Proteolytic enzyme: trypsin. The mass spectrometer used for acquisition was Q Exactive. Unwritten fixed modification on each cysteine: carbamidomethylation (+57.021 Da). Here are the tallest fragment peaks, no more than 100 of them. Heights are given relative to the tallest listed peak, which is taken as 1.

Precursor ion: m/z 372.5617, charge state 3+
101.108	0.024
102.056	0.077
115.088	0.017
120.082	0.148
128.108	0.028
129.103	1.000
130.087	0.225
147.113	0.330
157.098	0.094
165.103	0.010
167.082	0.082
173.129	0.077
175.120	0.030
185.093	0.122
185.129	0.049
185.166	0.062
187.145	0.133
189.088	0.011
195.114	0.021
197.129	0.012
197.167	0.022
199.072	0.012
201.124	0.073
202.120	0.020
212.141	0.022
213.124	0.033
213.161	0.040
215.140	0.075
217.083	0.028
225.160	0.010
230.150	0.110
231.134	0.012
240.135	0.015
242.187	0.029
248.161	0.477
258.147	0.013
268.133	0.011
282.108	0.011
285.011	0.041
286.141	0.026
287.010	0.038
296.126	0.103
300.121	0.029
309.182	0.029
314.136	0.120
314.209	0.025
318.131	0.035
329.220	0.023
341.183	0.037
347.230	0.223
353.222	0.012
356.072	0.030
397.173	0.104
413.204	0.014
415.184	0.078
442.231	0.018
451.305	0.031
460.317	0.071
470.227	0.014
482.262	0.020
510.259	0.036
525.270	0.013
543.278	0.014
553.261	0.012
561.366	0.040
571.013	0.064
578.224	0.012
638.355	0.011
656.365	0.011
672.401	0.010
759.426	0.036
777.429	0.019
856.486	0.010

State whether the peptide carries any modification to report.
Modifications to report: none.

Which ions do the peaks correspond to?
mz,ion
147.11,y1+ +K
248.16,y2+ +T
347.23,y3+ +V
460.32,y4+ +L
561.37,y5+ +T
242.19,b2+ +LK
656.37,b6+
129.10,y1-H2O+
130.09,y1-NH3+
230.15,y2-H2O+
231.13,y2-NH3+
329.22,y3-H2O+
672.40,y6-H2O+
759.43,y7-H2O+
856.49,y8-H2O+
225.16,b2-NH3+
638.36,b6-H2O+
296.13,int. PSE-H2O
300.12,int. SET-H2O
314.14,int. PSE
314.21,int. TLV
318.13,int. SET
415.18,int. PSET
442.23,int. KPSE
101.11,Imm-K
102.06,Imm-E

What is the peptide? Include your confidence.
{"LKPSETLVTK": "99%"}

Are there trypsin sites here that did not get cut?
No missed cleavages.